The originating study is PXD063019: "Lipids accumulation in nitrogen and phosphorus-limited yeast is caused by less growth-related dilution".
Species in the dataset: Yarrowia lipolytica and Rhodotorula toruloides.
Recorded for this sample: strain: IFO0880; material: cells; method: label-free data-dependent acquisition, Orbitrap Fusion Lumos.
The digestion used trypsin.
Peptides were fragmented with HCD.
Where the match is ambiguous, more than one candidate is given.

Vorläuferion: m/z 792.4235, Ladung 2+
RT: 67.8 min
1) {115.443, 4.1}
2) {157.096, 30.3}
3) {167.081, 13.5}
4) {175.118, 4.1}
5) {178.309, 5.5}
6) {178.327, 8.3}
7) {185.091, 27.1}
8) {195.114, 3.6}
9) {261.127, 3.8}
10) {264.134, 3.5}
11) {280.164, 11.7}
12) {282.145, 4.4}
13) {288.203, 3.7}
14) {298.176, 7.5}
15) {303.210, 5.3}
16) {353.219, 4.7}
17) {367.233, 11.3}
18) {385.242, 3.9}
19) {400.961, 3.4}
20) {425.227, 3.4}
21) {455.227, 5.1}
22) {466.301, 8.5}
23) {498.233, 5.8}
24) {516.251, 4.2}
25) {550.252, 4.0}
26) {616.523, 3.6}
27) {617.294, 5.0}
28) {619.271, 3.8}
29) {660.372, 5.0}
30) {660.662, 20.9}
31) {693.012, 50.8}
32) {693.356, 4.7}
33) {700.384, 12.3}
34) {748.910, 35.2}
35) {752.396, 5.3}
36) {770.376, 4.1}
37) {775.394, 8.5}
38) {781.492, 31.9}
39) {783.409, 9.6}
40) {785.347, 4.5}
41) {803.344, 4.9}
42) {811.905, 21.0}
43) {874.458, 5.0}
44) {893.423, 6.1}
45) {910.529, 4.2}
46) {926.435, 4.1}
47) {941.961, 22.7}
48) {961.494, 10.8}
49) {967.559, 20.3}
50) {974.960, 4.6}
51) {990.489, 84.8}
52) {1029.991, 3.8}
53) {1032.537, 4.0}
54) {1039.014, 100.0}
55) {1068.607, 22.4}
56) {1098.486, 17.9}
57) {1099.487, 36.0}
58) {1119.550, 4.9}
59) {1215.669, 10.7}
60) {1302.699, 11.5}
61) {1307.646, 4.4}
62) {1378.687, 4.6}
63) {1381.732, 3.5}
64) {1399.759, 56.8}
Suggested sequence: SPPSFTGEPSPLVLR
ID confidence: high
Modified residues: none; Formula: C72H114N18O22; Calculated monoisotopic mass: 1582.8355 Da; Precursor error: -1.9 ppm; Share of listed intensity explained: 40%; Bond coverage: 10 of 14; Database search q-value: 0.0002; Precursor neutral mass: 1582.832 Da; Order not fixed by the main ion series: P9-V13
Ion assignments:
a2 157.096
b2-H2O 167.081
y1 175.118
b2 185.091
b3-H2O 264.134
internal SPL-H2O 280.164
b3 282.145
y2 288.203
internal SPL 298.176
b5-H2O 498.233
b5 516.251
b6 617.294
internal PSFTGE 619.271
y13++ 700.384
y14++ 748.910
y7 781.492
precursor-H2O++ 783.409
b8-H2O 785.347
y8 910.529
y9 967.559
y10 1068.607
y11 1215.669
y12 1302.699
y13-H2O 1381.732
y13 1399.759